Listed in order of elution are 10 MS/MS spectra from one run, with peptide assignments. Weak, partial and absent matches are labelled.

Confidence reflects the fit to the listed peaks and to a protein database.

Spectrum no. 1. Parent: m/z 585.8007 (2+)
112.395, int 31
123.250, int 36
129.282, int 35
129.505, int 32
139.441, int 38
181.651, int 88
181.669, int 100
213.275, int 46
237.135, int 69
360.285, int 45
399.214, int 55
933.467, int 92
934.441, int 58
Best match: VHKDDGTEIR as its M+1 isotope
ID confidence: 0.45
Alternative assignments: other (prob. 0.55)
Matched peaks: y8 = 933.467 | b2 = 237.135

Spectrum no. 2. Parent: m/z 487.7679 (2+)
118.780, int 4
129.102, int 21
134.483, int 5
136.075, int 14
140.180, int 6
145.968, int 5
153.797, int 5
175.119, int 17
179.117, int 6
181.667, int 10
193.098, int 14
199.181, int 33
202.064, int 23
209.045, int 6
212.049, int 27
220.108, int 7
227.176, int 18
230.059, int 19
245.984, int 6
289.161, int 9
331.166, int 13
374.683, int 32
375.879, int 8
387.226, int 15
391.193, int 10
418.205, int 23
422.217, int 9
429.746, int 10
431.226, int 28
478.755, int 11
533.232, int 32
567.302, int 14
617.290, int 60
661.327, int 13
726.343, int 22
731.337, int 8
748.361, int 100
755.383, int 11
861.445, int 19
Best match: ILSKDEGGR
ID confidence: 0.99
Alternative assignments: n/a
Matched peaks: y1 = 175.119 | y3 = 289.161 | y4 = 418.205 | y5 = 533.232 | y6 = 661.327 | y6++ = 331.166 | y7 = 748.361 | y7++ = 374.683 | y8 = 861.445 | y8++ = 431.226 | b2 = 227.176 | y7-NH3 = 731.337 | y8-H2O++ = 422.217 | a2 = 199.181

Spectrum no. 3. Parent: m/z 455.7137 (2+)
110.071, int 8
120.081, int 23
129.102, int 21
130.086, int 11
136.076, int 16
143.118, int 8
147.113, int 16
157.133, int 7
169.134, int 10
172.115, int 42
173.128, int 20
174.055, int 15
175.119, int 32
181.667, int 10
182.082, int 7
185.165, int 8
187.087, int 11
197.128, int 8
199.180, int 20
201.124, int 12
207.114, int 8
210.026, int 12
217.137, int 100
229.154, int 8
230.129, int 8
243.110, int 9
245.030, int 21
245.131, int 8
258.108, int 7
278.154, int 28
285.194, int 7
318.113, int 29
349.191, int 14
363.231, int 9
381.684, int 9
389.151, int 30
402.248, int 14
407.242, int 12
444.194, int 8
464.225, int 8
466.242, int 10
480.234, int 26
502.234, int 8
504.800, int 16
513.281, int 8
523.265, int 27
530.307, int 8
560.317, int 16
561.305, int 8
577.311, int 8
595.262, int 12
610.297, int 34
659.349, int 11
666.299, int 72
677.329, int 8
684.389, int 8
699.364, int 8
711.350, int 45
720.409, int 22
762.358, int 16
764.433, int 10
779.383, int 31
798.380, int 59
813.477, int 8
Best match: MLADMAMK
ID confidence: 0.99
Alternative assignments: n/a
Matched peaks: y1 = 147.113 | y2 = 278.154 | y3 = 349.191 | y4 = 480.234 | y5 = 595.262 | y6 = 666.299 | y7 = 779.383 | b2 = 245.131 | y1-H2O = 129.102 | y1-NH3 = 130.086 | y7-NH3 = 762.358 | y7-NH3++ = 381.684 | a2 = 217.137 | internal ADM = 318.113 | internal ADMA = 389.151

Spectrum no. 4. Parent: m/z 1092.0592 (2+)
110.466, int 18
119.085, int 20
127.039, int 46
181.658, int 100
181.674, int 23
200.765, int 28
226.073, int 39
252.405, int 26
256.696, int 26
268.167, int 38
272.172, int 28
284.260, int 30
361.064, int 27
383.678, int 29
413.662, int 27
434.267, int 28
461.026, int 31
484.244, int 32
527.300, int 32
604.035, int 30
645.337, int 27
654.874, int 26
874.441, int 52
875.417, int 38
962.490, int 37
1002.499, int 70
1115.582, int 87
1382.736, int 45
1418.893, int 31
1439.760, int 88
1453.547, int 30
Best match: SATPVASEGPAVLQGTAGSTGAPR as its M+1 isotope
ID confidence: 0.90
Alternative assignments: n/a
Matched peaks: y2 = 272.172 | y7 = 645.337 | y10 = 874.441 | y11 = 1002.499 | y12 = 1115.582 | y15 = 1382.736 | y16 = 1439.760 | internal PVA = 268.167 | internal PVASE = 484.244

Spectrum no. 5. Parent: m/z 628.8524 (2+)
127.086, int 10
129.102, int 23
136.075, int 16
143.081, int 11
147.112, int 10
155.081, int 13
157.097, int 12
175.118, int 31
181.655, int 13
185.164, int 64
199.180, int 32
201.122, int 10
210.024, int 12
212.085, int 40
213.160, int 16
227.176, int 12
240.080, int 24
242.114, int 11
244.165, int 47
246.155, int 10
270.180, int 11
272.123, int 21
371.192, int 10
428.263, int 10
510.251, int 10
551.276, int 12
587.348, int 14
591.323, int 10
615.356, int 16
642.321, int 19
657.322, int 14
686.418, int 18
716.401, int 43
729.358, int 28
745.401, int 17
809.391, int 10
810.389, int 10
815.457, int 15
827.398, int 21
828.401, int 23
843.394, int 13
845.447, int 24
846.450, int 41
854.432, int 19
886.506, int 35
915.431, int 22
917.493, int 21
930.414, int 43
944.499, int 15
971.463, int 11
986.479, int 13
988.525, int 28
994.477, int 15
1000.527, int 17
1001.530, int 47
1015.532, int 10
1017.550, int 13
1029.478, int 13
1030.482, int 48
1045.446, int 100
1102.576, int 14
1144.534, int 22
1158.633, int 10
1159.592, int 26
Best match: VGVN(deam)GLTQQLAR
ID confidence: 0.99
Alternative assignments: n/a
Matched peaks: y1 = 175.118 | y2 = 246.155 | y5 = 615.356 | y6 = 716.401 | y8 = 886.506 | y9 = 1001.530 | b2 = 157.097 | b4 = 371.192 | a2 = 129.102

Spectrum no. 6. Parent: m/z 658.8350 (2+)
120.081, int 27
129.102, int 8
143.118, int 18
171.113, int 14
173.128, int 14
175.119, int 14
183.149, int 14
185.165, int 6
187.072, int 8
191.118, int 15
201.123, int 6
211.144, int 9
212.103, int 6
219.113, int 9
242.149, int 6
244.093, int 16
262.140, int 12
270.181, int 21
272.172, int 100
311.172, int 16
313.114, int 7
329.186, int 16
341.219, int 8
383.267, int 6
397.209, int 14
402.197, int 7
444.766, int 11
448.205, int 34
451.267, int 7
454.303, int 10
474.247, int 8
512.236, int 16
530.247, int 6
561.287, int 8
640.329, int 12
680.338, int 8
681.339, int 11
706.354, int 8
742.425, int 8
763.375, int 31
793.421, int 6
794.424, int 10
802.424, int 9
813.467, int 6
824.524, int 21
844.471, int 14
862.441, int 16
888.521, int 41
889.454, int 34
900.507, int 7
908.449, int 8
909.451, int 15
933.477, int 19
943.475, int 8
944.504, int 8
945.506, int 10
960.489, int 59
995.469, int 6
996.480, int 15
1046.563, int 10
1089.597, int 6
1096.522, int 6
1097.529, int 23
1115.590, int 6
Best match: ADGIASNTLW(ox)PR
ID confidence: 0.90
Alternative assignments: n/a
Matched peaks: y1 = 175.119 | y2 = 272.172 | y3 = 474.247 | y6 = 802.424 | y7 = 889.454 | y8 = 960.489 | b2 = 187.072 | b3 = 244.093 | y8-NH3 = 943.475 | internal GIA = 242.149

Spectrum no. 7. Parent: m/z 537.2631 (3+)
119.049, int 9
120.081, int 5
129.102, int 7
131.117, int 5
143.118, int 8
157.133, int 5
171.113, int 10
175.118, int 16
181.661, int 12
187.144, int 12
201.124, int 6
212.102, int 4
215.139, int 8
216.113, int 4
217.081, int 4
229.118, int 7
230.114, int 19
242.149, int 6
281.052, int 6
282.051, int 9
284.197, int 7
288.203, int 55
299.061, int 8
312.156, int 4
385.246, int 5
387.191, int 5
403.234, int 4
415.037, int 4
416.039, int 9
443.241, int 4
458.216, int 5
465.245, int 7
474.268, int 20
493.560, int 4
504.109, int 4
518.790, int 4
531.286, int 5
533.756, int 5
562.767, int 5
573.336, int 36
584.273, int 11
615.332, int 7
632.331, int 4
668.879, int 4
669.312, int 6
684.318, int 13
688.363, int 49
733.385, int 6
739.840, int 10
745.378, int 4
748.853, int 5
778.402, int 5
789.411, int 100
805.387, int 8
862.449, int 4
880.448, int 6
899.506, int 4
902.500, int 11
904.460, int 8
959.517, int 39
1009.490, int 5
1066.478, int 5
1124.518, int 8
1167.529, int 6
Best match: LQGWDEFTDKVDR as its M+1 isotope
ID confidence: 0.85
Alternative assignments: other (prob. 0.15)
Matched peaks: y1 = 175.118 | y5 = 632.331 | y6 = 733.385 | y7 = 880.448 | y8 = 1009.490 | y9 = 1124.518 | y9++ = 562.767 | y11++ = 684.318 | b2 = 242.149 | y7-H2O = 862.449 | immonium F = 120.081

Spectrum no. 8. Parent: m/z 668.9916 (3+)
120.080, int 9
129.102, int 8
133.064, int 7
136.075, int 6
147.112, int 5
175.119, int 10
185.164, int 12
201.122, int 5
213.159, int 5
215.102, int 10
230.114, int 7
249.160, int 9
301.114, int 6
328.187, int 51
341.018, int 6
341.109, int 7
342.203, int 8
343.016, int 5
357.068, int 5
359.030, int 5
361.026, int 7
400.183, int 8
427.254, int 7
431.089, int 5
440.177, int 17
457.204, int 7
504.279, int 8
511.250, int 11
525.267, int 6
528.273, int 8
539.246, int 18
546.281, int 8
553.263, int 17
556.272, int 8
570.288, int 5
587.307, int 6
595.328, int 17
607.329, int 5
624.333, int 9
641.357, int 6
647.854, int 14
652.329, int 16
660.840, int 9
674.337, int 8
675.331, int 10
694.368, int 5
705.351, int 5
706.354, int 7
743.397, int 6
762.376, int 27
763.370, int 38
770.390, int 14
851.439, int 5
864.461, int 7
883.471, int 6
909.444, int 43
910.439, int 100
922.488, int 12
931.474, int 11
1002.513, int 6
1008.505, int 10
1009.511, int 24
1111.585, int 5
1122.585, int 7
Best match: TQIDQ(deam)VESTAGSLQGQWR
ID confidence: 0.30
Alternative assignments: other (prob. 0.70)
Matched peaks: y1 = 175.119 | y4 = 546.281 | y5 = 674.337 | y8 = 931.474 | y9 = 1002.513 | b2 = 230.114 | y6-NH3 = 770.390

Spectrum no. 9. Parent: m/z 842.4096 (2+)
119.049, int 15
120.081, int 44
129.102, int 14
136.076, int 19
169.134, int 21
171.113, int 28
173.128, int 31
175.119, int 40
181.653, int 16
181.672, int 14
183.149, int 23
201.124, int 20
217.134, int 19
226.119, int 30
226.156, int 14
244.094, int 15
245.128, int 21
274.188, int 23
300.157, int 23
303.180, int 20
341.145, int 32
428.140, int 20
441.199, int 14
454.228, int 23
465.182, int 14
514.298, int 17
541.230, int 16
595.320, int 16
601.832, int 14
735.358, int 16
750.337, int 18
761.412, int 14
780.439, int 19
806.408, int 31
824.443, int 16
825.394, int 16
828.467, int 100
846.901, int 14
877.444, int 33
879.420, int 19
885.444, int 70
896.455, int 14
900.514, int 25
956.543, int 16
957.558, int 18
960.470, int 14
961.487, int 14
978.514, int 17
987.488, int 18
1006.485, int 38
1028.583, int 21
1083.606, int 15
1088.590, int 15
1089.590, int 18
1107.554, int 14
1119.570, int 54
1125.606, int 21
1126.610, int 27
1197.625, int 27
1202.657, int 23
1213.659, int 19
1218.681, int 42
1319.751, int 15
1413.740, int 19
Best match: FDMAVLEAYEPIER as its M+1 isotope
ID confidence: 0.99
Alternative assignments: n/a
Matched peaks: y1 = 175.119 | y4 = 514.298 | y6 = 806.408 | y7 = 877.444 | y8 = 1006.485 | y9 = 1119.570 | b4 = 465.182 | immonium F = 120.081 | immonium Y = 136.076

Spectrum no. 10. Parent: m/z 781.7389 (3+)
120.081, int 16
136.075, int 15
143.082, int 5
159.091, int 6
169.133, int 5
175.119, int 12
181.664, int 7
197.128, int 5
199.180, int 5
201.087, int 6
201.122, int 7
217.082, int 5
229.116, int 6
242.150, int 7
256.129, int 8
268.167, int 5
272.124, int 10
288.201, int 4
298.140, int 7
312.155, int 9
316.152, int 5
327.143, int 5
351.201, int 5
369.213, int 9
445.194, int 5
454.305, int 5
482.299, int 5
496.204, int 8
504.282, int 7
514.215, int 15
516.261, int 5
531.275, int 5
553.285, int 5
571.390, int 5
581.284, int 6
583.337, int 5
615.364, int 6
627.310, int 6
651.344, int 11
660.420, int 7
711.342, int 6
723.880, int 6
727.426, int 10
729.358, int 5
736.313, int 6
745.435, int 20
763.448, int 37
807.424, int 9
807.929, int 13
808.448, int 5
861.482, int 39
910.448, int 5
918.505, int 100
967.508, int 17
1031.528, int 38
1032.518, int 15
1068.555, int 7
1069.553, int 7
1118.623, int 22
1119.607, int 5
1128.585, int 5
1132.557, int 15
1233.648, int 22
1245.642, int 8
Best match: AAEASWLPASLLTPAM(ox)LGAHYR as its M+1 isotope
ID confidence: 0.90
Alternative assignments: n/a
Matched peaks: y1 = 175.119 | y9++ = 516.261 | y10 = 1132.557 | y11 = 1245.642 | y15++ = 807.424 | b2 = 143.082 | b3 = 272.124 | b7 = 729.358 | y9-CH4SO = 967.508 | y10-CH4SO = 1068.555 | b7-H2O = 711.342 | immonium Y = 136.075 | immonium W = 159.091 | y15++ iso1 = 807.929 | y10-CH4SO iso1 = 1069.553

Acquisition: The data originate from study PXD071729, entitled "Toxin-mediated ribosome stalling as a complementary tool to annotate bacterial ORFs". This one is from Mycobacterium tuberculosis H37Rv. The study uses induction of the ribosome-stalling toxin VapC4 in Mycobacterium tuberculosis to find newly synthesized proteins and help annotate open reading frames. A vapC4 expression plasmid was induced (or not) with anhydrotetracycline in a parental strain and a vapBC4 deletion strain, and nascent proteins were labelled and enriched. Protease used: trypsin. MS used: Orbitrap Eclipse.